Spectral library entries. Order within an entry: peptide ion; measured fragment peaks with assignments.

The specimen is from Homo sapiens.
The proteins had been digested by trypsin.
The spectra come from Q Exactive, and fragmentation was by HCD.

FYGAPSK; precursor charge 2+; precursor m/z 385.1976
56.0504[19]|60.0451[34] <immonium S>|63.2591[23]|68.9650[47]|69.0705[13]|70.0658[291] <immonium P>|
72.0814[49]|74.0607[30]|84.0449[33]|84.0813[100] <immonium K-NH3>|86.0969[275]|87.0559[47]|
101.0712[16]|102.0555[19]|104.0532[17]|110.0716[63]|120.0809[1000] <immonium F>|126.0547[11]|
128.1070[31]|129.1023[126] <y1-H2O+>|130.0864[41] <y1-NH3+>|136.0757[514] <immonium Y>|147.1127[130] <y1+>|157.0970[12] <int PS-CO>|
157.1335[17]|173.1284[844]|175.1190[78]|185.0921[43] <int PS>|195.1130[19]|201.1232[114]|
203.1026[15]|216.1341[15] <y2-H2O+>|221.0910[12] <int YG>|226.1183[30] <int GAP>|227.1021[28]|234.1446[67] <y2+>|
246.1808[75]|283.1439[337] <a2+>|285.1682[257]|292.1295[14] <int YGA>|295.1769[16]|311.1378[22] <b2+>|
311.6639[11] <y6++>|313.1502[11] <int GAPS>|313.1856[71] <y3-H2O+>|324.1551[84]|326.1708[40]|331.1970[516] <y3+>|
341.2190[25]|357.2134[14]|368.1596[22] <b3+>|368.2286[13]|375.2230[14]|395.2281[36]|
402.2359[42] <y4+>|423.2229[67]|441.2354[88]|448.2552[17]|459.2556[334] <y5+>|472.2763[187]|
512.7812[19]|551.3188[46]|569.3285[419]|622.3184[150] <y6+>
Match confidence: 99%